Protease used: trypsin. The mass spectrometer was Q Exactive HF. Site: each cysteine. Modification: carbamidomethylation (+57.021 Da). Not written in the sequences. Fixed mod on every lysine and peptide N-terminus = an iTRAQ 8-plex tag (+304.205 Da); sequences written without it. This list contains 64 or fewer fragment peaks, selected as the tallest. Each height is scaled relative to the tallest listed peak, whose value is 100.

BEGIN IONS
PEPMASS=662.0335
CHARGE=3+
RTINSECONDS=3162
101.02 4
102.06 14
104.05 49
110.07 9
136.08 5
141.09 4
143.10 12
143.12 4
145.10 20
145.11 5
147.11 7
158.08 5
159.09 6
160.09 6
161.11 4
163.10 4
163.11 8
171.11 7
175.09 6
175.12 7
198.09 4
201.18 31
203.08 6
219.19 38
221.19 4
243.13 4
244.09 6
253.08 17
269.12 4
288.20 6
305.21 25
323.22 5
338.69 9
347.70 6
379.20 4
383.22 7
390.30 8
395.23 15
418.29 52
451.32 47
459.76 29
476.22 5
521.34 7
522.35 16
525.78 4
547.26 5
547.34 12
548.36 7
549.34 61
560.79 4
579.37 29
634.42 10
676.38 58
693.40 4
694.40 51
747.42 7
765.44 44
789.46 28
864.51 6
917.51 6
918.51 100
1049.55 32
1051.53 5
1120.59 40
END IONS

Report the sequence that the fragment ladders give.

The precursor has m/z 662.0335 and charge 3+, which gives a neutral mass of 1983.079 Da.

From the C-terminus, the y series, with water plus one proton (19.018) as its origin:
y1 451.32: +432.30 = K(+304.21)
y2 522.35: +71.03 = A
y3 579.37: +57.02 = G
y4 694.40: +115.03 = possibly D
y5 765.44: +71.04 = A
y6 864.51: +99.07 = V
The last y ion falls 1119.58 short of MH+, which corresponds to a gap that this step does not resolve

b-ion ladder, read starting at the N-terminus, from a single proton (1.007):
b1 418.29: +417.28 = L/I with the terminal +304.21
b2 547.34: +129.05 = E
b3 676.38: +129.04 = E
b4 789.46: +113.08 = L/I
b5 918.51: +129.05 = E
b6 1049.55: +131.04 = M
b7 1120.59: +71.04 = A

What the steps support is LEELEMAVA{115.03}GAK; they leave the rest open. Mass does not tell L from I, so L stands for either.

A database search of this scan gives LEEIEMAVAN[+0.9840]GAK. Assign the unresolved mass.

115.03 Da is N[+0.9840], whose residues add up to 115.027.
The peptide's calculated mass is 1983.081 Da.

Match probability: 0.99
Ion assignments: 102.06: imm(E); 104.05: imm(M); 143.12: int AV-28; 171.11: int AV; 175.09: int MA-28; 203.08: int MA; 243.13: int EI; 244.09: int AN[+0.9840]G; 305.21: whole tag; 347.70: y4^2; 383.22: y5^2; 390.30: a1; 418.29: b1; 451.32: y1; 522.35: y2; 547.34: b2; 579.37: y3; 676.38: b3; 694.40: y4; 765.44: y5; 789.46: b4; 864.51: y6; 918.51: b5; 1049.55: b6; 1120.59: b7